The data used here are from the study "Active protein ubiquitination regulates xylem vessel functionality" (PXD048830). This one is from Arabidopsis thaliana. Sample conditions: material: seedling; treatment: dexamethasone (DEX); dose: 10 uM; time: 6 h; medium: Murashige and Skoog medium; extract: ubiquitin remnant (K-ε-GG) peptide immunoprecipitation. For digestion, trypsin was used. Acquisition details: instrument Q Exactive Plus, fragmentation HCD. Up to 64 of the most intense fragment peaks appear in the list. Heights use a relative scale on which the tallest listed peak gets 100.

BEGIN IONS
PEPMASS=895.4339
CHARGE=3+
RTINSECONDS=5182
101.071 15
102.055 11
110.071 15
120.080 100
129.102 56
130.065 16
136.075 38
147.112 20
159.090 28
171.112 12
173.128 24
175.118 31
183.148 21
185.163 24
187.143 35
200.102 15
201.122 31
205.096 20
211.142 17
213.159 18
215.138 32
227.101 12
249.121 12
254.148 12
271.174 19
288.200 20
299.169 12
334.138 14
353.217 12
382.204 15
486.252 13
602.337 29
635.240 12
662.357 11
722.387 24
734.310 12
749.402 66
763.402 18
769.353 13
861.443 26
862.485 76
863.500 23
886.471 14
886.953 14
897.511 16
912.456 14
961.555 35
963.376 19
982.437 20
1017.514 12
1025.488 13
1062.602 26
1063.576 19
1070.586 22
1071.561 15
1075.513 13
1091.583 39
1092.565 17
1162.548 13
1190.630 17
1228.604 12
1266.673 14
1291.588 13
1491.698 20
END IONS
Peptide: FGEWDVNDPASAEGFTVIFNK[+114.0429]AR 0.99
PTMs: a diglycine remnant of ubiquitin on K21; Monoisotopic mass: 2683.2667 Da; Precursor error: +4.9 ppm; Bond coverage: 12 of 22; Precursor neutral mass: 2683.280 Da; Residues the ladder does not order: F1-G2, W4-D5, N7-D8, P9-E13, G14-F15, N20-A22
Peak labels:
120.080: imm(F)
862.485: y6
749.402: y5
961.555: y7
175.118: y1
602.337: y4
159.090: imm(W)
1062.602: y8
861.443: y15^2
205.096: b2
963.376: b8
334.138: b3
1266.673: y10
734.310: b6
635.240: b5
102.055: imm(E)